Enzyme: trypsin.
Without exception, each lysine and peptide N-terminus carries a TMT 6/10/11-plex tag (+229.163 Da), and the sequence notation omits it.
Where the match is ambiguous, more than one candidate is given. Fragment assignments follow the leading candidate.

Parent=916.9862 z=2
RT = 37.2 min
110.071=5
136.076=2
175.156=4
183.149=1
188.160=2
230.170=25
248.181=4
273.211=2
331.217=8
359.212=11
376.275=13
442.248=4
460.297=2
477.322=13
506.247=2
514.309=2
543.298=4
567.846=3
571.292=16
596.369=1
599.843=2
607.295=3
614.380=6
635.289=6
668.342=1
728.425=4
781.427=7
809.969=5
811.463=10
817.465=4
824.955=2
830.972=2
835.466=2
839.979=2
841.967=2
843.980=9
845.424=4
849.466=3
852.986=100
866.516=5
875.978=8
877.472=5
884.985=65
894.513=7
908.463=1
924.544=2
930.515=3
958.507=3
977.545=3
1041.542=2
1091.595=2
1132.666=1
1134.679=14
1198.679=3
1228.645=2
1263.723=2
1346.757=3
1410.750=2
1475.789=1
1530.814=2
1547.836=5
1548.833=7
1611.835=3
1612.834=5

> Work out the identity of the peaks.
- y1+, 376.275
- y2+, 477.322
- y3+, 614.380
- y4+, 728.425
- y8+, 1198.679
- y8++, 599.843
- b1+, 359.212
- b2+, 506.247
- b3+, 635.289
- b5+, 845.424
- b6+, 958.507
- y2-NH3+, 460.297
- y3-H2O+, 596.369
- y5-CH4SO+, 811.463
- y6-CH4SO+, 924.544
- y8-CH4SO+, 1134.679
- y8-CH4SO++, 567.846
- y9-CH4SO+, 1263.723
- y10-CH4SO+, 1410.750
- b2-CH4SO+, 442.248
- b3-CH4SO+, 571.292
- b4-CH4SO+, 668.342
- b5-CH4SO+, 781.427
- b6-CH4SO+, 894.513
- b7-CH4SO+, 1041.542
- a1+, 331.217
- a3+, 607.295
- a6+, 930.515
- p-CH4SO++, 884.985
- p-NH3++, 908.463
- imm. H, 110.071
- cleaved tag, 230.170

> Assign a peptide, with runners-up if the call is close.
EM[Oxidation]EPLIM[Oxidation]NHTK 99%

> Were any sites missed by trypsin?
Zero.

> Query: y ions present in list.
y1, y2, y3, y4 and y8.

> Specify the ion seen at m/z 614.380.
The ion at m/z 614.380 is y3+, corresponding to the last 3 residues (HTK), charge 1+.

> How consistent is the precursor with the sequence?
The calculated m/z equals 916.9862; accordingly, the error equals 0.0 ppm.